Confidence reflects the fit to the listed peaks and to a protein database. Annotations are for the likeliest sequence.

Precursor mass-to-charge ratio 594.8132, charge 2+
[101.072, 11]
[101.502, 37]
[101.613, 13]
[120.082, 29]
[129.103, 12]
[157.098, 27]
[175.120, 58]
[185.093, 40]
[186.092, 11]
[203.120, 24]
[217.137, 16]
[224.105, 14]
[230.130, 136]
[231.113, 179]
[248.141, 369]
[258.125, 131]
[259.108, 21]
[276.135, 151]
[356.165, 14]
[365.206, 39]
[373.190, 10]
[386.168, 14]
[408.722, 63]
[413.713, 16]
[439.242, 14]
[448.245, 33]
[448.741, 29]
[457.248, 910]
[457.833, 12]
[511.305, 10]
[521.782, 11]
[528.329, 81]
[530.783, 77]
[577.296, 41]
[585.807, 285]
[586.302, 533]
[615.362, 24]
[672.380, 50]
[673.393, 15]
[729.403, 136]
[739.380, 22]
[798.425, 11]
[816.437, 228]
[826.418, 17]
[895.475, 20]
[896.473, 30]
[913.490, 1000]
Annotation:
m/z 913.49: y9
m/z 457.25: y9²⁺
m/z 586.30: p-NH3²⁺
m/z 248.14: a2
m/z 585.81: p-H2O²⁺
m/z 816.44: y8
m/z 276.14: b2
m/z 729.40: y7
m/z 258.13: b2-H2O
m/z 528.33: y4
m/z 530.78: y10²⁺
m/z 408.72: y8²⁺
m/z 175.12: y1
m/z 672.38: y6
m/z 185.09: int PS
m/z 365.21: y7²⁺
m/z 448.25: y9-H2O²⁺
m/z 120.08: immonium F
m/z 157.10: int PS-CO
m/z 615.36: y5
m/z 259.11: b2-NH3
m/z 895.48: y9-H2O
m/z 356.17: b3-NH3
m/z 386.17: int PSGGS
m/z 101.07: a1
m/z 798.43: y8-H2O
m/z 521.78: y10-H2O²⁺
m/z 511.31: y4-NH3
m/z 373.19: b3
Possible sequences: {"QFPSGGSPQKR": "high, 99%"}
Theoretical neutral mass: 1187.6047 Da
Precursor mass error: +6.0 ppm
Intensity explained: 87%
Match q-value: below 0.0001

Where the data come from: The sample was obtained from Acididesulfobacillus acetoxydans. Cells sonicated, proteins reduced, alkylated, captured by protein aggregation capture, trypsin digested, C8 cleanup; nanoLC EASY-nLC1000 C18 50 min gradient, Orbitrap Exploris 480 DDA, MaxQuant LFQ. Recorded for this sample: strain: DSM 29876; material: cells; medium: anoxic basal medium with glycerol and yeast extract; time: mid-exponential phase; treatment: sulfate as electron acceptor (20 mM sulfate). Digested with trypsin. Fragmentation: HCD; instrument: Orbitrap Exploris 480.